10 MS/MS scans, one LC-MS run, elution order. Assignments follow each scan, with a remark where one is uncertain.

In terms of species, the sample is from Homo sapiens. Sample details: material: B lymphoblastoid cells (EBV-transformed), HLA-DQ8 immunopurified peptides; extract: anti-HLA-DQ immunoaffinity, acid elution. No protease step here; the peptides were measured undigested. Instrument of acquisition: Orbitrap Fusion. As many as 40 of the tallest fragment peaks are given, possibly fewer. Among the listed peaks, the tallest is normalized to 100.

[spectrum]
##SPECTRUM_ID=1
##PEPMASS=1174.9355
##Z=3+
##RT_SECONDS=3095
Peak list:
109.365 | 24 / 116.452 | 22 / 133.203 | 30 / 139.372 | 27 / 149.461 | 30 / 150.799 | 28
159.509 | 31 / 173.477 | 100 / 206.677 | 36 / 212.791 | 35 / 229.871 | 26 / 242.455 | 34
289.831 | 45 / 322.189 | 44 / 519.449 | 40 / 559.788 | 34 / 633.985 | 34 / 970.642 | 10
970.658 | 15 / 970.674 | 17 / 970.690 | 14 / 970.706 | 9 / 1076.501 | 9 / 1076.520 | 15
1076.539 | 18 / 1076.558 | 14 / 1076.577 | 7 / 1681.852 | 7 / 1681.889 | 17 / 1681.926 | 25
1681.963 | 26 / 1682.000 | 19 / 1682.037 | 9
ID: unknown

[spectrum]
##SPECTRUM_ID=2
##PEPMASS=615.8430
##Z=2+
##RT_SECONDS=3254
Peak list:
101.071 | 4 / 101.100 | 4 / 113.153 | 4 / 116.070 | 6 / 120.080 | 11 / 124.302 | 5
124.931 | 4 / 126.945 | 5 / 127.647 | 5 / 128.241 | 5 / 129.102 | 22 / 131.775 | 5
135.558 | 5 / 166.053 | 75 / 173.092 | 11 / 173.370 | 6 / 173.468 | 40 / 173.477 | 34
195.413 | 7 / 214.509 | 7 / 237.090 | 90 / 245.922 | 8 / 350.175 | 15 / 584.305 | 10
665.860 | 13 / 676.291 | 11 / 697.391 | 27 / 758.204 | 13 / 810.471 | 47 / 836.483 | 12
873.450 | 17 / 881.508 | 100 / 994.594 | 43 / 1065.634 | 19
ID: KPTEGALIALAM(+15.99) (98%)
Elemental formula: C54H95N13O17S | Precursor mass error: +2.0 ppm | From protein: Calcium-transporting ATPase type 2C member 1 (ATP2C1, P98194) | Protein's organism: Homo sapiens
Assignments:
y1+	166.053
y2-CH4SO+	173.092
y2+	237.090
y3+	350.175
b6+	584.305
b7+	697.391
b8+	810.471
b9+	881.508
b10+	994.594
b11+	1065.634

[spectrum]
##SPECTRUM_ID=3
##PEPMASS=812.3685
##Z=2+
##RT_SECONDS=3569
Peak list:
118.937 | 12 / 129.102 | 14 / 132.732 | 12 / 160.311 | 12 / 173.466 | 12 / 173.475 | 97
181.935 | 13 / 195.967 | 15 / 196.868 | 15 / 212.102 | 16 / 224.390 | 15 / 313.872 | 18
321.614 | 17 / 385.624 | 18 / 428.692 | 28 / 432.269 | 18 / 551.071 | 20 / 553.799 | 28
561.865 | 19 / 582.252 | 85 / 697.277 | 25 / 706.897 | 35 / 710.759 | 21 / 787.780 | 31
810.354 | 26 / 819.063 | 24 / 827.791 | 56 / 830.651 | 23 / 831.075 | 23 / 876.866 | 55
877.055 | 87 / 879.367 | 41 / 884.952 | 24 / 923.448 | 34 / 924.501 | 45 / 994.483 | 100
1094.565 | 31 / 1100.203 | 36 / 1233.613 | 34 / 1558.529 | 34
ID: NPDGM(+15.99)VALLDYRED (90%)
Elemental formula: C68H106N18O26S | Precursor mass error: -1.3 ppm | From protein: Translationally-controlled tumor protein (TPT1, P13693) | Protein's organism: Homo sapiens
Assignments:
b2+	212.102
y4+	582.252
y5+	697.277
y6+	810.354
y7+	923.448
y8+	994.483
y11-CH4SO+	1233.613

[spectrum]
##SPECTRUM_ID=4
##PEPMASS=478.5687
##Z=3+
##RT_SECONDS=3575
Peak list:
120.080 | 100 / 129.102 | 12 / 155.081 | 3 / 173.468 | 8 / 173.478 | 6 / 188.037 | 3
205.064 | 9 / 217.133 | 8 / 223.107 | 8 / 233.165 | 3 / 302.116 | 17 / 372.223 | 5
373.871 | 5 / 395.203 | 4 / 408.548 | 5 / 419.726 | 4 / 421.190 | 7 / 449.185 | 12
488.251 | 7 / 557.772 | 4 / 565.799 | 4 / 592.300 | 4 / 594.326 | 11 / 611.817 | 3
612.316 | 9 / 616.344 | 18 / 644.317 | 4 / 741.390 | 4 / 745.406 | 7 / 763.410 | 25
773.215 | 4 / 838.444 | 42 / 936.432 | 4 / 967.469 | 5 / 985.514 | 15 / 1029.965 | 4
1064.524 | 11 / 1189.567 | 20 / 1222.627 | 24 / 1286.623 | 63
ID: FPGM(+15.99)FPFKDKFG (99%)
Elemental formula: C71H96N14O16S | Precursor mass error: -0.5 ppm | From protein: Scavenger receptor class B member 1 (SCARB1, Q8WTV0) | Protein's organism: Homo sapiens
Assignments:
F immonium	120.080
int. PG	155.081
int. GM(+15.99)	205.064
a2+	217.133
y2+	223.107
int. PGM(+15.99)	302.116
int. KDK	372.223
y7++	419.726
a4+	421.190
b4+	449.185
int. PFKD	488.251
y9-H2O++	557.772
y5+	594.326
int. PFKDK	616.344
y6+	741.390
int. PFKDKF	763.410
y7+	838.444
y8+	985.514
y10+	1189.567
y11-CH4SO+	1222.627
y11+	1286.623

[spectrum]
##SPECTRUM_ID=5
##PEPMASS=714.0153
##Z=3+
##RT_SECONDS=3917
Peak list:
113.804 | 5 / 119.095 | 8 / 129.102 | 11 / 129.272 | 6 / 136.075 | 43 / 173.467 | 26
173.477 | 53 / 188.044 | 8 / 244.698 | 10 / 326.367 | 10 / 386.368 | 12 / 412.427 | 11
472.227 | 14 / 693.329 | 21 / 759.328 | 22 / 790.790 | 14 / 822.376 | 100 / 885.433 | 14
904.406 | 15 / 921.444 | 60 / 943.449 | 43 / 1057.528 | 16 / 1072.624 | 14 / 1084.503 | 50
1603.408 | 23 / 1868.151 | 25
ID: GSQKDENLALYVENQFRE (90%)
Elemental formula: C92H142N26O33 | Precursor mass error: +0.4 ppm | From protein: Transferrin receptor protein 1 (TFRC, P02786) | Protein's organism: Homo sapiens
Assignments:
Y immonium	136.075
b9++	472.227
y5+	693.329
b7+	759.328
y6+	822.376
y7+	921.444
b9+	943.449
y8+	1084.503

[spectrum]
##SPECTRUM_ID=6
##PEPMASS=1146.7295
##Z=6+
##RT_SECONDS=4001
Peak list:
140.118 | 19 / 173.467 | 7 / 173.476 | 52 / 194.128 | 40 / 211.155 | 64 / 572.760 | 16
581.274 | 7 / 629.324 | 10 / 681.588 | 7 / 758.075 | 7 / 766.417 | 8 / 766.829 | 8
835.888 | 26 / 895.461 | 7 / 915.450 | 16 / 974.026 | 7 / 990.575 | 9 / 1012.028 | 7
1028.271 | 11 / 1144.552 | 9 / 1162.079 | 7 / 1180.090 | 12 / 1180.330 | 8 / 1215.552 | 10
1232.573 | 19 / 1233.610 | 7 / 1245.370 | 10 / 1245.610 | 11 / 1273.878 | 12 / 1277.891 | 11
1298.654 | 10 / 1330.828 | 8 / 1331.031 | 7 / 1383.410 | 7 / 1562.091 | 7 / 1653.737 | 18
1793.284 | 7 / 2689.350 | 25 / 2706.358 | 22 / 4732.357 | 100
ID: unknown

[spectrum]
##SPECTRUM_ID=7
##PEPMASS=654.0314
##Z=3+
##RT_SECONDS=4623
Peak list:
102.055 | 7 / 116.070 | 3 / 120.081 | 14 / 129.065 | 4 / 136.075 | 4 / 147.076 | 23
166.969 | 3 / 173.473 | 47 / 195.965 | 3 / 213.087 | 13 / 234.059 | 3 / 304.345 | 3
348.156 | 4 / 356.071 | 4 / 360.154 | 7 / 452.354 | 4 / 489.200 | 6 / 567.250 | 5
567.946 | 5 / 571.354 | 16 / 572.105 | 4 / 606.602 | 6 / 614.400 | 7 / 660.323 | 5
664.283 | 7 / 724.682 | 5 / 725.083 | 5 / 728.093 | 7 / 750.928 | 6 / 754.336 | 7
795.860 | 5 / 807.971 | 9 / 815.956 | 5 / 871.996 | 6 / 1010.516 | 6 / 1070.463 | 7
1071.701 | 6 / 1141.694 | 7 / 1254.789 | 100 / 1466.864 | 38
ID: YPLKKLDLVAIPDFEAGA (90%)
Elemental formula: C93H146N20O26 | Precursor mass error: +0.3 ppm | From protein: Leucyl-cystinyl aminopeptidase (LNPEP, Q9UIQ6) | Protein's organism: Homo sapiens
Assignments:
E immonium	102.055
F immonium	120.081
y2-H2O+	129.065
Y immonium	136.075
y2+	147.076
int. PD	213.087
int. FEA	348.156
int. PDF	360.154
int. PDFE	489.200
b10++	571.354
b15++	871.996
b10+	1141.694
b11+	1254.789
b13+	1466.864

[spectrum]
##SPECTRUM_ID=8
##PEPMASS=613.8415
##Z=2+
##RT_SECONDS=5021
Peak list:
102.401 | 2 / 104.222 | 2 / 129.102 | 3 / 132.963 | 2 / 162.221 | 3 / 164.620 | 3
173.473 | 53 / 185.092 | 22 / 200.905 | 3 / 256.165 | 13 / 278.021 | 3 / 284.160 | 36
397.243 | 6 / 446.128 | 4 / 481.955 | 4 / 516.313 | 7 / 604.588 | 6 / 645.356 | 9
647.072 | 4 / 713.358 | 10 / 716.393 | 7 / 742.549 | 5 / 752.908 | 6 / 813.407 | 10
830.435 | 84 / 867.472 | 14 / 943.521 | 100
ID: PSVLNRHHLGP (90%)
Elemental formula: C54H87N19O14 | Precursor mass error: +0.4 ppm
Assignments:
b2+	185.092
a3+	256.165
b3+	284.160
b4+	397.243
y6+	716.393
y7-NH3+	813.407
y7+	830.435
y8+	943.521

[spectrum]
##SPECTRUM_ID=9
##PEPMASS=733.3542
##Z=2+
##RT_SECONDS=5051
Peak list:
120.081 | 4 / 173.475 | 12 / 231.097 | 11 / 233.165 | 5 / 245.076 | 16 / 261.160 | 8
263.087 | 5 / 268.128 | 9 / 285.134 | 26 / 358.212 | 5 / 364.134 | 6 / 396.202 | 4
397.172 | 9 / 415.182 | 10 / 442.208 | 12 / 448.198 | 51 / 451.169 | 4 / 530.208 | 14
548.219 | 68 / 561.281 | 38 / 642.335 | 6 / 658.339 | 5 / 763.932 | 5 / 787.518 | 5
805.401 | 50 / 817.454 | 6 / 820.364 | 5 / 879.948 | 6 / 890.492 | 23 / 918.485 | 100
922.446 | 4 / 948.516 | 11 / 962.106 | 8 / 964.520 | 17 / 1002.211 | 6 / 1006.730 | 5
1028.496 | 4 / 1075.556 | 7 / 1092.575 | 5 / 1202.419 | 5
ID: FHYLPFLPSTED (99%)
Elemental formula: C71H96N14O20 | Precursor mass error: +0.9 ppm | From protein: HLA class II histocompatibility antigen, DR alpha chain (HLA-DRA, P01903) | Protein's organism: Homo sapiens
Assignments:
F immonium	120.081
int. TE	231.097
int. FL-CO	233.165
y2-H2O+	245.076
int. FL	261.160
y2+	263.087
b2+	285.134
int. LPF	358.212
y3+	364.134
int. PSTE	415.182
b3+	448.198
y4+	451.169
y5-H2O+	530.208
y5+	548.219
b4+	561.281
b5+	658.339
b6+	805.401
a7+	890.492
b7+	918.485

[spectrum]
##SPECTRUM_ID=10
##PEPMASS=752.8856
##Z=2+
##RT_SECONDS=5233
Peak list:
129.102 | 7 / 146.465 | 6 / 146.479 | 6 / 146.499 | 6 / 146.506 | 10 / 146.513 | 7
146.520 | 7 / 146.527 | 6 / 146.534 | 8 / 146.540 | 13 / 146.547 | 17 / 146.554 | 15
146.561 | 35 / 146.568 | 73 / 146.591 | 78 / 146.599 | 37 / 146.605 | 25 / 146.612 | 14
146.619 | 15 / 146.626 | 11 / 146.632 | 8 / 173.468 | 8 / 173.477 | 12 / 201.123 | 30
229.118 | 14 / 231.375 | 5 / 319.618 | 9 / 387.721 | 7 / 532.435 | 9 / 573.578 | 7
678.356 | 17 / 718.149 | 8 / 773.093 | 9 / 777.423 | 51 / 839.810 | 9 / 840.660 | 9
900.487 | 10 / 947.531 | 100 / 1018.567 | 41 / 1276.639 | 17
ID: DIEEAGIVAREFGV (90%)
Elemental formula: C66H105N17O23 | Precursor mass error: -0.2 ppm | From protein: Cochlin (COCH, O43405) | Protein's organism: Homo sapiens
Assignments:
a2+	201.123
b2+	229.118
y6+	678.356
y7+	777.423
y9+	947.531
y10+	1018.567